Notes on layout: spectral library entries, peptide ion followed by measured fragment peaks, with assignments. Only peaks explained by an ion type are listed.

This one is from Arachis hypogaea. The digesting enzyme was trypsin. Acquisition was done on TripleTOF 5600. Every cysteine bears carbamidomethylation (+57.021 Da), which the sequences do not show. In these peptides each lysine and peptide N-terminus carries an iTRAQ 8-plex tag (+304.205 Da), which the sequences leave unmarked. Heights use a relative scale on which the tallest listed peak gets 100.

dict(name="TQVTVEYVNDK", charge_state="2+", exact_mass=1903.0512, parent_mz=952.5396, peak_list=[
    (406.259, 34.8, "b1"),
    (451.314, 100.0, "y1"),
    (516.305, 12.2, "b2-H2O"),
    (534.310, 44.3, "b2"),
    (566.344, 17.2, "y2"),
    (605.396, 21.1, "a3"),
    (633.381, 74.9, "b3"),
    (680.401, 11.0, "y3"),
    (716.427, 14.7, "b4-H2O"),
    (717.412, 11.0, "b4-NH3"),
    (734.433, 11.0, "b4"),
    (779.446, 18.5, "y4"),
    (833.490, 32.0, "b5"),
    (942.529, 30.7, "y5"),
    (944.017, 15.8, "precursor-NH3 2+"),
    (962.544, 35.7, "b6"),
    (1053.552, 12.2, "y6-H2O"),
    (1071.558, 14.7, "y6"),
    (1125.615, 19.7, "b7"),
    (1170.641, 11.0, "y7"),
    (1224.688, 20.8, "b8"),
    (1271.682, 36.7, "y8"),
    (1338.719, 16.4, "b9"),
    (1370.756, 12.2, "y9"),
    (1453.733, 25.7, "b10"),
    (1498.804, 17.2, "y10")
])
Confidence: confident

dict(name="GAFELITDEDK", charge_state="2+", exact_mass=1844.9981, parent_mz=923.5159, peak_list=[
    (362.231, 50.0, "b1"),
    (405.274, 34.1, "a2"),
    (433.269, 82.0, "b2"),
    (451.323, 100.0, "y1"),
    (552.347, 24.9, "a3"),
    (566.355, 22.5, "y2"),
    (580.338, 36.2, "b3"),
    (677.373, 18.0, "y3-H2O"),
    (681.388, 31.0, "a4"),
    (695.389, 43.7, "y3"),
    (709.379, 97.7, "b4"),
    (822.475, 68.0, "b5"),
    (911.468, 65.8, "y5"),
    (935.550, 62.3, "b6"),
    (1018.586, 15.6, "b7-H2O"),
    (1024.536, 25.0, "y6"),
    (1137.618, 29.3, "y7"),
    (1151.647, 52.1, "b8"),
    (1395.715, 47.9, "b10"),
    (1395.739, 45.7, "y9-H2O"),
    (1413.748, 18.8, "y9")
])
Confidence: confident